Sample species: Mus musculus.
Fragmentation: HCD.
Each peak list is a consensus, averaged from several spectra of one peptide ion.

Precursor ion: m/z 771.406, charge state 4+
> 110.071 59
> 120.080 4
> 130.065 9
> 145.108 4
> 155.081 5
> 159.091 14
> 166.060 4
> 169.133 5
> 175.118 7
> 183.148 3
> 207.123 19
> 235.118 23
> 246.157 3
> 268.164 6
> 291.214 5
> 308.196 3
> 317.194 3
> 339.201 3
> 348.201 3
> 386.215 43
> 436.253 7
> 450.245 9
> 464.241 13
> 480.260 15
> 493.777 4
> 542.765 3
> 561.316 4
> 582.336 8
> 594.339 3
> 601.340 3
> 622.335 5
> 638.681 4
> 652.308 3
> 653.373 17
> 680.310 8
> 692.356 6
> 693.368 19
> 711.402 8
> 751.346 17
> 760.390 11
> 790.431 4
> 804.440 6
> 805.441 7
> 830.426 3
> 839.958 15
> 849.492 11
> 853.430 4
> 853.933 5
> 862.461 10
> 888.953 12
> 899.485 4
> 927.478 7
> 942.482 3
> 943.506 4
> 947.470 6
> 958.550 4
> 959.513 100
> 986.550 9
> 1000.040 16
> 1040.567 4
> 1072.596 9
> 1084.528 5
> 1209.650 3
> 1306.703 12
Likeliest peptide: (itraq4)-TAS(ph)PVAPVHPPIQWAPHLPGLMC(cam)LLR
ID confidence: 99%
Modifications: an iTRAQ 4-plex tag on the N-terminus, phosphorylation on S3 and carbamidomethylation on C23; Chemical formula: C136[13C]3H221N37[15N]O35PS2; Monoisotopic mass: 3081.5932 Da; Matched intensity: 86%; Backbone bonds with an ion: 17 of 25; Protein match: Proline-, glutamic acid- and leucine-rich protein 1 (Pelp1, Q9DBD5); Position in protein: 49-74; Order not shown by the fragments: S3-V5, P7-V8, P10-Q13, C23-L25
Ion assignments: {"y8": 959.513, "immonium H": 110.071, "b3-H3PO4": 386.215, "internal HP": 235.118, "internal HP-CO": 207.123, "internal PPIQWA": 693.368, "b6": 751.346, "b6-H3PO4": 653.373, "y17^2+": 1000.040, "y8^2+": 480.260, "b15-H3PO4^2+": 839.958, "immonium W": 159.091, "y11": 1306.703, "b15^2+": 888.953, "b8-H3PO4": 849.492, "b13^2+": 760.390, "y7": 862.461, "b9-H3PO4": 986.550, "y9": 1072.596, "b5": 680.310, "b5-H3PO4": 582.336, "b13-H3PO4^2+": 711.402, "y1": 175.118, "y6": 805.441, "internal PPIQ": 436.253, "b8": 947.470, "internal PVA": 268.164, "y5": 692.356, "b14-H3PO4^2+": 804.440, "b14^2+ isotope": 853.933, "internal PG": 155.081, "b9": 1084.528, "internal PPIQW": 622.335, "b14^2+": 853.430, "y4": 561.316, "b9-H3PO4^2+": 493.777, "cleaved tag": 145.108, "internal PPI": 308.196, "a5": 652.308, "y8-NH3": 942.482, "b1": 246.157, "internal PIQ": 339.201, "b9^2+": 542.765, "y10": 1209.650, "b2": 317.194, "internal PHL": 348.201, "internal PVAPVH": 601.340}